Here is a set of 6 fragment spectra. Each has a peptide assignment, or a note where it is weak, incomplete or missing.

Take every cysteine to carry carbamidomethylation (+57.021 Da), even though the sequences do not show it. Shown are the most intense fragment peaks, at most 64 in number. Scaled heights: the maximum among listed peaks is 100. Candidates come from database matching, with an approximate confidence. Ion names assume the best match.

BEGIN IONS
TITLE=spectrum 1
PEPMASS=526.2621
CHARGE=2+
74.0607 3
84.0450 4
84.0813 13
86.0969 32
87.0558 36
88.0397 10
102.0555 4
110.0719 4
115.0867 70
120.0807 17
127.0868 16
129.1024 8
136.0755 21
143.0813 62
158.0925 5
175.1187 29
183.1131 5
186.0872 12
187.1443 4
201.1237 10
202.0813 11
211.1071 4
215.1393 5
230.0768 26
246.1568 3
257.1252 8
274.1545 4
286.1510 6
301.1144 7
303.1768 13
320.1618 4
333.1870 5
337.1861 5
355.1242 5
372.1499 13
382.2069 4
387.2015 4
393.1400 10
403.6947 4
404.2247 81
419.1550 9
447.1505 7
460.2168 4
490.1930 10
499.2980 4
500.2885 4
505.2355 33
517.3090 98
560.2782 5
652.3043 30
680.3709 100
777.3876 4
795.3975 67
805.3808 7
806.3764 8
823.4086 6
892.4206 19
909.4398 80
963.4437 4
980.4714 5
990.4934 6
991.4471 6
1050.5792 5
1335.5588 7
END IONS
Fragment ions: y1 +R = 175.1187 | y2 +Q = 303.1768 | y3 +T = 404.2247 | y4 +L = 517.3090 | y5 +Y = 680.3709 | y6 +D = 795.3975 | y7 +N = 909.4398 | y8 +A = 980.4714 | b2 +AA = 143.0813 | b3 +N = 257.1252 | b4 +D = 372.1499 | y1-NH3 = 158.0925 | y2-NH3 = 286.1510 | y3-NH3 = 387.2015 | y4-H2O = 499.2980 | y6-H2O = 777.3876 | y7-NH3 = 892.4206 | y8-NH3 = 963.4437 | b4-NH3 = 355.1242 | a2 = 115.0867 | internal AN = 186.0872 | internal LT-CO = 187.1443 | internal ND-CO = 202.0813 | internal LT = 215.1393 | internal ND = 230.0768 | internal AND = 301.1144 | internal NDY = 393.1400 | imm T = 74.0607 | imm Q-NH3 = 84.0450 | imm L/I = 86.0969 | imm N = 87.0558 | imm D = 88.0397 | imm Y = 136.0755
Candidates:
#1 AANDYLTQR (confidence 99%)

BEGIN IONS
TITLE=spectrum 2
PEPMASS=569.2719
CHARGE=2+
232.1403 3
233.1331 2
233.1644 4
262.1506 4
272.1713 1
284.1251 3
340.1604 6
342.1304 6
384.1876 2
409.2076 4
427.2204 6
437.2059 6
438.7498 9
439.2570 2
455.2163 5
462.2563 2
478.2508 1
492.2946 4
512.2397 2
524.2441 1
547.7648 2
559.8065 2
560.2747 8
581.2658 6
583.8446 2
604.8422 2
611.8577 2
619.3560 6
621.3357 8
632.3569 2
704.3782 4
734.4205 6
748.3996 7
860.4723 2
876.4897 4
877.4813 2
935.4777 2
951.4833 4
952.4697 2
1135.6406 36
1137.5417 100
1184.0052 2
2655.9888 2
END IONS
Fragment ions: y2 +GR = 232.1403 | y4 +FL = 492.2946 | y5 +E = 621.3357 | y6 +L = 734.4205 | y8 +GC = 951.4833 | parent = 1137.5417
Candidates:
#1 ADGCLEFLGR (confidence 90%)

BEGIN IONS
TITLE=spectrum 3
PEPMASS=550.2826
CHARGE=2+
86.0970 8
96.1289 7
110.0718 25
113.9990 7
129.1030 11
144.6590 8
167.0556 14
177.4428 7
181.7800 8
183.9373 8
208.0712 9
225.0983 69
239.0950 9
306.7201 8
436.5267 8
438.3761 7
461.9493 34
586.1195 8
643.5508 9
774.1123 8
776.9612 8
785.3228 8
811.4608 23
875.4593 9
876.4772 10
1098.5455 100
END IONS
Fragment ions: y8 = 875.4593 | b2 +SH = 225.0983 | y1-H2O = 129.1030 | imm H = 110.0718
Candidates:
#1 SHPVQTVM[Oxidation]GK (confidence 60%)

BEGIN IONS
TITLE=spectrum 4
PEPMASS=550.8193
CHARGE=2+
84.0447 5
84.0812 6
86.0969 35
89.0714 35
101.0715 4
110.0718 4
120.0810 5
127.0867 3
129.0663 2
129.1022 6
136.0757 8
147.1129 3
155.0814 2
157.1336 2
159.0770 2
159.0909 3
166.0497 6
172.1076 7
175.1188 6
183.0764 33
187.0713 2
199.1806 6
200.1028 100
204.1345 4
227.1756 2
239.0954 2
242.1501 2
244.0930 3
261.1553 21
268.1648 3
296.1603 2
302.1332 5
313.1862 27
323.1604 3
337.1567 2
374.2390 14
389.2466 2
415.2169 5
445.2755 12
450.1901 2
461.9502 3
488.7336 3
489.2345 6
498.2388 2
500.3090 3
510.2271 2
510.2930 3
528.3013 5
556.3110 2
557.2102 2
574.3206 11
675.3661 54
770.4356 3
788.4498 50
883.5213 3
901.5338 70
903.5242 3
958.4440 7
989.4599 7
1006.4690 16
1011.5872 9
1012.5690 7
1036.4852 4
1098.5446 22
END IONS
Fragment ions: y1 +K = 147.1129 | y2 +G = 204.1345 | y3 +G = 261.1553 | y4 +L = 374.2390 | y5 +A = 445.2755 | y6 +E = 574.3206 | y7 +T = 675.3661 | y8 +L = 788.4498 | y9 +L = 901.5338 | b2 +AQ = 200.1028 | b3 +L = 313.1862 | y1-H2O = 129.1022 | y6-H2O = 556.3110 | y8-H2O = 770.4356 | y9-H2O = 883.5213 | y10-H2O = 1011.5872 | y10-NH3 = 1012.5690 | b2-NH3 = 183.0764 | b3-NH3 = 296.1603 | b5-NH3 = 510.2930 | a2 = 172.1076 | internal LL-CO = 199.1806 | internal LL = 227.1756 | internal QL = 242.1501 | internal TEA = 302.1332 | internal LTEA = 415.2169 | imm E-H2O = 84.0447 | imm K-NH3 = 84.0812 | imm L/I = 86.0969 | imm Q = 101.0715
Candidates:
#1 AQLLTEALGGK (confidence 99%)

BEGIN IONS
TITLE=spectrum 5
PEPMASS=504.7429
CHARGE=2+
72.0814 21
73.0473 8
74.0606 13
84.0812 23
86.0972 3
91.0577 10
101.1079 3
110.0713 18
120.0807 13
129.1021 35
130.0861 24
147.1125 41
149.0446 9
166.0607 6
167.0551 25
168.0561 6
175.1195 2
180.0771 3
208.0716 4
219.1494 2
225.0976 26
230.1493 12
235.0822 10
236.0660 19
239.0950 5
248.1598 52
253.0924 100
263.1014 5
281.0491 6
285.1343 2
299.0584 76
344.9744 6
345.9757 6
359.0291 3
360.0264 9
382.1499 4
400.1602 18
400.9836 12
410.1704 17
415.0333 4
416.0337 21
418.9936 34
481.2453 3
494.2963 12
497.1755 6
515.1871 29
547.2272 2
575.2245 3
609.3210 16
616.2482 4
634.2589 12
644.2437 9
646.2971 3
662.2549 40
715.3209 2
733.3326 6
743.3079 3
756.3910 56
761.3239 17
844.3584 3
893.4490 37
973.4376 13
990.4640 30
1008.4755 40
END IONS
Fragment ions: y1 +K = 147.1125 | y2 +T = 248.1598 | y4 +FV = 494.2963 | y5 +D = 609.3210 | y6 +F = 756.3910 | y7 +H = 893.4490 | b2 +DH = 253.0924 | b3 +F = 400.1602 | b4 +D = 515.1871 | b5 +F = 662.2549 | b6 +V = 761.3239 | y1-H2O = 129.1021 | y1-NH3 = 130.0861 | y2-H2O = 230.1493 | b2-H2O = 235.0822 | b3-H2O = 382.1499 | b4-H2O = 497.1755 | b5-H2O = 644.2437 | b6-H2O = 743.3079 | b7-H2O = 844.3584 | a2 = 225.0976 | a5 = 634.2589 | a6 = 733.3326 | parent = 1008.4755 | internal FD = 263.1014 | internal HF = 285.1343 | internal FDF = 410.1704 | internal HFDF = 547.2272 | imm V = 72.0814 | imm T = 74.0606 | imm K-NH3 = 84.0812 | imm K = 101.1079 | imm H = 110.0713 | imm F = 120.0807
Candidates:
#1 DHFDFVTK (confidence 99%)

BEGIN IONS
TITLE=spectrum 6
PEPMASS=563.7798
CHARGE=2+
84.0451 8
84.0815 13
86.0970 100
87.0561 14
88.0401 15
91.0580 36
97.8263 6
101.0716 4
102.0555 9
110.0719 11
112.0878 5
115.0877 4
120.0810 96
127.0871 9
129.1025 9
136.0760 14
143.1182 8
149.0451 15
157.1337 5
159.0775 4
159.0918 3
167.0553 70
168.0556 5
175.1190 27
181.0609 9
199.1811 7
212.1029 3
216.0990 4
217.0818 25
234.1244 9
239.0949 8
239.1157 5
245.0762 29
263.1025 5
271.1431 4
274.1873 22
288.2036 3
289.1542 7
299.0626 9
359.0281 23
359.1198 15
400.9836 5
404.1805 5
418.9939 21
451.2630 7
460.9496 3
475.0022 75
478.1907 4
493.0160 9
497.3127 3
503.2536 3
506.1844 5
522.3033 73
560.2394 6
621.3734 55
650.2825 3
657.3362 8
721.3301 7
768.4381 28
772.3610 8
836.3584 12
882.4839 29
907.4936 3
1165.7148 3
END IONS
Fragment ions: y1 +R = 175.1190 | y2 +L = 288.2036 | y3 +Y = 451.2630 | y4 +A = 522.3033 | y5 +V = 621.3734 | y6 +F = 768.4381 | y7 +N = 882.4839 | b2 +DE = 245.0762 | b3 +N = 359.1198 | b4 +F = 506.1844 | a1 = 88.0401 | a2 = 217.0818 | a4 = 478.1907 | imm E-H2O = 84.0451 | imm L/I = 86.0970 | imm N = 87.0561 | imm E = 102.0555 | imm R-NH3 = 112.0878 | imm F = 120.0810 | imm Y = 136.0760
Candidates:
#1 DENFVAYLR (confidence 99%)

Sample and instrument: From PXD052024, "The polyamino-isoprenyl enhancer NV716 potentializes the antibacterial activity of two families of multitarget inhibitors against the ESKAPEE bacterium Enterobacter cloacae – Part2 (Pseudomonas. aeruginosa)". The biological source of the sample is Pseudomonas aeruginosa BWHPSA046. Target proteins of the cyclophostin/cyclipostin analog inhibitor probe CyC32yne were captured from a total lysate of Pseudomonas aeruginosa PAO1 by click-chemistry activity-based protein profiling. Probe-treated lysate was compared with a DMSO control lysate by label-free proteomics. Proteolytic enzyme: trypsin. Recorded on Q Exactive Plus. The software merged each recognised isotope cluster into one peak at charge 1.